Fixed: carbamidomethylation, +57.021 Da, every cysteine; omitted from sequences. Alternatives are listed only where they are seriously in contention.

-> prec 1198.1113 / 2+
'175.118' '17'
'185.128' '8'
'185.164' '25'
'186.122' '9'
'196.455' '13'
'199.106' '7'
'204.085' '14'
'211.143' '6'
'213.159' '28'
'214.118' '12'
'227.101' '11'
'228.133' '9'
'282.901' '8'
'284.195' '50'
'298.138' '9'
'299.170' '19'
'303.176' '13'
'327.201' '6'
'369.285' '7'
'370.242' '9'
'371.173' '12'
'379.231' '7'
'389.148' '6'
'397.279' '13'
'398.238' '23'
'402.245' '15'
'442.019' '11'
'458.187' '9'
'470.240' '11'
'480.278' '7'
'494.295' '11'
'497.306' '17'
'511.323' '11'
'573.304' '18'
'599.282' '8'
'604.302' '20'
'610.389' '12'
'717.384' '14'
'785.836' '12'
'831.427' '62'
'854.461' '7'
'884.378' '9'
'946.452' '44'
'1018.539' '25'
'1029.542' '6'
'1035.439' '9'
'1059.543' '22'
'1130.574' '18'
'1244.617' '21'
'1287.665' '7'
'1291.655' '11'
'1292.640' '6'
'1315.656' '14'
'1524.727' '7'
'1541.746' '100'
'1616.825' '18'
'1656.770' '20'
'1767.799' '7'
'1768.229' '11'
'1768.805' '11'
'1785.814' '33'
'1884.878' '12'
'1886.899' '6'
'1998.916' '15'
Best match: VIAINVEDPEANALN(+0.98)NISDVQR
Est. probability: 0.95
Modified residues: deamidation on N15
Formula: C101H167N29O38
Mass error: +2.2 ppm
Cleavages seen: 18 of 21
From protein: inorganic diphosphatase (PPA1, A0A671XX14)
Location: 157-178
Species: Sparus aurata
Neutral mass: 2394.208 Da
Order not fixed by the main ion series: V1-I2, P9-E10, S18-D19
Identified fragments:
ion	m/z
y1	175.12
internal IA	185.13
a2	185.16
internal NV-CO	186.12
internal PE-CO	199.11
b2	213.16
internal NV	214.12
internal PE	227.10
internal IN	228.13
b3	284.20
internal PEA	298.14
internal AIN	299.17
y2	303.18
internal INV	327.20
a4	369.29
b4	397.28
internal AINV	398.24
y3	402.25
internal NVED	458.19
b5-NH3	494.30
b5	511.32
y5	604.30
b6	610.39
y6	717.38
y7	831.43
b8	854.46
y8	946.45
y9	1059.54
y10	1130.57
y11	1244.62
y12	1315.66
y14-NH3	1524.73
y14	1541.75
y15	1656.77
y16-H2O	1767.80
y16-H2O 13C	1768.81
y16	1785.81
y17	1884.88
y18	1998.92

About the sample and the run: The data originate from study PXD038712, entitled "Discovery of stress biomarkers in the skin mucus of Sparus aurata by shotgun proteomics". Sample from Sparus aurata. The sample: material: skin mucus; treatment: hypoxia. Protease for the digest: trypsin. Mass spectrometer used: Q Exactive.